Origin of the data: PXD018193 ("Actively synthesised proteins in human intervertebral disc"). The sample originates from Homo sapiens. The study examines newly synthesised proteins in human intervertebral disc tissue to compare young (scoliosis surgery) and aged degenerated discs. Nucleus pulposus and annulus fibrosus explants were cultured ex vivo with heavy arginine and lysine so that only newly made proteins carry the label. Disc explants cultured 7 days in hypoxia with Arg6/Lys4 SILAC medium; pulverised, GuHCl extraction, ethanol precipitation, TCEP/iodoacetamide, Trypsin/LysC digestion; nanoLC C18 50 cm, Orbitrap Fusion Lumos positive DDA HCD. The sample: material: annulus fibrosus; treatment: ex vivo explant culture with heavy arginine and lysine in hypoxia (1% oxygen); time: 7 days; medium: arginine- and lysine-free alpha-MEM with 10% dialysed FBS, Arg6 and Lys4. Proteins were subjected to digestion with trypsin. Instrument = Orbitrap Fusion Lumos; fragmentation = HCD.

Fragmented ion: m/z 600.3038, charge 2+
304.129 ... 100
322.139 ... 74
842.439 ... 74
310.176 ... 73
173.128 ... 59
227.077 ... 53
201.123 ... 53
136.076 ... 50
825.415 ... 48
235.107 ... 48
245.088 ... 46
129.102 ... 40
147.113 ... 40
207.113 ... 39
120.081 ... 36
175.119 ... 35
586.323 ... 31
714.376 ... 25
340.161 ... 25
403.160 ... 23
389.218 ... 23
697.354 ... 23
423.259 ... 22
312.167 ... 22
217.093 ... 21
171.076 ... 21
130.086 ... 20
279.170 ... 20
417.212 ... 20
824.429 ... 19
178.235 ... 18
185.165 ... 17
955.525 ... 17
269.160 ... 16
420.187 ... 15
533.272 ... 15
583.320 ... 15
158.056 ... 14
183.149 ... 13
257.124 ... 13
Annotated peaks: y1-H2O at 129.102, y1-NH3 at 130.086, immonium Y at 136.076, y1 at 147.113, b2 at 158.056, internal SI-CO at 173.128, internal SI at 201.123, a3 at 217.093, b3-H2O at 227.077, b3 at 245.088, internal QQ at 257.124, y2 at 310.176, b4-H2O at 340.161, internal QQY at 420.187, y3 at 423.259, internal IQQY at 533.272, y4 at 586.323, y5-NH3 at 697.354, y5 at 714.376, y6-NH3 at 825.415, y6 at 842.439, y7 at 955.525
Hits: {"[+43.0058]-GGSIQQYIYK": 0.90}
Mods: carbamylation on the N-terminus
Theoretical neutral mass: 1198.5982 Da
Intensity explained: 58%
From protein: Proteoglycan 4 (PRG4, Q92954)
Species: Homo sapiens
Precursor neutral mass: 1198.593 Da